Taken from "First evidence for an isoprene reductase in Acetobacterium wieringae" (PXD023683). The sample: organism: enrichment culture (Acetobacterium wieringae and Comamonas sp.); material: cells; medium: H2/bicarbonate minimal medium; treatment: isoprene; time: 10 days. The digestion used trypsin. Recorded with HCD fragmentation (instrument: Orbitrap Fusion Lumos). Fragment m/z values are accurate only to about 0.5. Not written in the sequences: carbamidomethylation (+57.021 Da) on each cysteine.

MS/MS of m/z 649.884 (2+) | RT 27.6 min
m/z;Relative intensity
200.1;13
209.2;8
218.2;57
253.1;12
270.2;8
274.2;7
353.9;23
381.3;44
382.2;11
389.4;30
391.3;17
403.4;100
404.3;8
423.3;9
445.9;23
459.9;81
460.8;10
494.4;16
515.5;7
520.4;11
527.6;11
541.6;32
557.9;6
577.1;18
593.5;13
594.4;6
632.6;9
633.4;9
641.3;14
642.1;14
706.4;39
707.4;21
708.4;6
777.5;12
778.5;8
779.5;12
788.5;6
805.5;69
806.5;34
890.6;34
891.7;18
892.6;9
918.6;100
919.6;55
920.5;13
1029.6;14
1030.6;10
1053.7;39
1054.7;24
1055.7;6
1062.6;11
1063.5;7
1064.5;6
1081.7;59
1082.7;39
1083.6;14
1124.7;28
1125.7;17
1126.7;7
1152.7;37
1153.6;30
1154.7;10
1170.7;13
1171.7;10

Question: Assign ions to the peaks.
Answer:
ion	m/z
y2+	218.2
y3+	381.3
y4+	494.4
y7+	779.5
y9+	1029.6
y9++	515.5
b2+	270.2
b4+	520.4
b6+	706.4
b6++	353.9
b7+	805.5
b7++	403.4
b8+	918.6
b8++	459.9
b9+	1081.7
b9++	541.6
b10+	1152.7
b10++	577.1
y2-H2O+	200.1
b2-NH3+	253.1
b7-NH3+	788.5
a7+	777.5
a10+	1124.7
y5+ or y10++	593.5
y3+ isotope	382.2
b6+ isotope	707.4
b7+ isotope	806.5
b8+ isotope	919.6
y9+ isotope	1030.6
b9+ isotope	1082.7
b10+ isotope	1153.6

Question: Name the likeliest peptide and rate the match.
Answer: LRHIGEVLYAK (secure)

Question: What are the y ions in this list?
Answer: y2, y3, y4, y7 and y9.